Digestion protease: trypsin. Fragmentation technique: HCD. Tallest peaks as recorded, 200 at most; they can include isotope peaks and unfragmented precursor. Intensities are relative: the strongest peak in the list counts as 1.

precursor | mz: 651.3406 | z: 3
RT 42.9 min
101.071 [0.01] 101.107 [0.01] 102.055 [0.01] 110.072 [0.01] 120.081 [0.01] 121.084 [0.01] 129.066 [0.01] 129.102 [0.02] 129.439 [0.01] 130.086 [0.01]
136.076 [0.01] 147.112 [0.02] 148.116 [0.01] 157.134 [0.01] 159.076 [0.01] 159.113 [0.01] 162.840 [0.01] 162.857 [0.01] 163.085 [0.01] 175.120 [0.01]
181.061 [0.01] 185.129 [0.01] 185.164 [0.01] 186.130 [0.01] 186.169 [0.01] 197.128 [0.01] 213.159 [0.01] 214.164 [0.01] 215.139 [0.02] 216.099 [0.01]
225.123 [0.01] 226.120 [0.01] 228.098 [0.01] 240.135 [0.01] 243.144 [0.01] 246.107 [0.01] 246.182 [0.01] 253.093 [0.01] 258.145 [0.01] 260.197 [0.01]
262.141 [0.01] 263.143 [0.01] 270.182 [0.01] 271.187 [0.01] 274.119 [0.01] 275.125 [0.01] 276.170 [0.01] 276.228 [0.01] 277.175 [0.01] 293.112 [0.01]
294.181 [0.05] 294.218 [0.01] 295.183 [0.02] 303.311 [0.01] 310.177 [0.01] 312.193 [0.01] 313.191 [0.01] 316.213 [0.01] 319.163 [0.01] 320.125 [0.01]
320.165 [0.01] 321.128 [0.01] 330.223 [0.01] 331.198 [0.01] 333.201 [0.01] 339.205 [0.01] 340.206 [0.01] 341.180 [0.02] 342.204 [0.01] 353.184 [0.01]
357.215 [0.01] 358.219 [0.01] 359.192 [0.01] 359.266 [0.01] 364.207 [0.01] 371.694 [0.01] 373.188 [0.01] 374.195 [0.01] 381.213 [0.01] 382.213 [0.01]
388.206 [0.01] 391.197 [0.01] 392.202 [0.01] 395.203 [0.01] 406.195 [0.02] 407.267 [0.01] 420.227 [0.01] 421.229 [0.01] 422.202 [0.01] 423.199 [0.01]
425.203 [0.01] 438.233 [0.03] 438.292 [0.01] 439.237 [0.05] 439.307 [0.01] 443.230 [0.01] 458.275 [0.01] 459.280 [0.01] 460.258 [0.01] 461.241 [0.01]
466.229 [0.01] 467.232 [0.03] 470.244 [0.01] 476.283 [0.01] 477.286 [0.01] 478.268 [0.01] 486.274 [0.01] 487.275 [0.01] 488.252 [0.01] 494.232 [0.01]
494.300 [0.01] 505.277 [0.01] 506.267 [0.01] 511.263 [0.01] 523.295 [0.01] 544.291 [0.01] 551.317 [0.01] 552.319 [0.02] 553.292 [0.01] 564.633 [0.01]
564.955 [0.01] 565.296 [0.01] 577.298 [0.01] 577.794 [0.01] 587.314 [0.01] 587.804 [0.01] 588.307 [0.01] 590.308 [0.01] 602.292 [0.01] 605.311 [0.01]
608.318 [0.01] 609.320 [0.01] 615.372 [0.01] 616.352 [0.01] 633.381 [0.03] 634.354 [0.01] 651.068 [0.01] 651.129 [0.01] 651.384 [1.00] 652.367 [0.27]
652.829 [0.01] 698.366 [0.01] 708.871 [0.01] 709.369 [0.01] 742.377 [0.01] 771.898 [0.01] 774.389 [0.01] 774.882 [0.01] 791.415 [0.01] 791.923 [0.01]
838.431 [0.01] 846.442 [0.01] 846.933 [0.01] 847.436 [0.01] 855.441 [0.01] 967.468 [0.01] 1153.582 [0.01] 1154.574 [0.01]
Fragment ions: y_1 +K = 147.112, y_5 = 605.311, y_6 +H = 742.377, y_6²⁺ = 371.694, y_7 +L = 855.441, y_10 +PNS = 1153.582, y_10²⁺ = 577.298, y_12²⁺ +NK = 698.366, y_14²⁺ +SV = 791.415, y_1-H2O = 129.102, y_1-NH3 = 130.086, y_2-H2O = 258.145, y_3-H2O = 357.215, y_5-H2O = 587.314, y_7-NH3 = 838.431, y_15-H2O²⁺ = 846.442, y_15-NH3²⁺ = 846.933, b_2-H2O = 225.123, b_3-H2O = 353.184, a_1 = 102.055, a_2 = 215.139, immonium Q = 101.071, immonium K = 101.107, immonium H = 110.072, y_1 M+1 = 148.116, y_10²⁺ M+1 = 577.794, y_14²⁺ M+1 = 791.923, y_15-NH3²⁺ M+1 = 847.436
Assignment: EIQSVNKPNSLHETVEK 90%
Elemental formula: C83H138N24O30; Monoisotopic mass: 1951.0011 Da; Error: -0.6 ppm; Bond coverage: 7 of 16; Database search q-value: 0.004; Observed mass: 1951.000 Da; Residues the ladder does not order: E1-Q3, S4-V5, N6-K7, P8-S10, E13-E16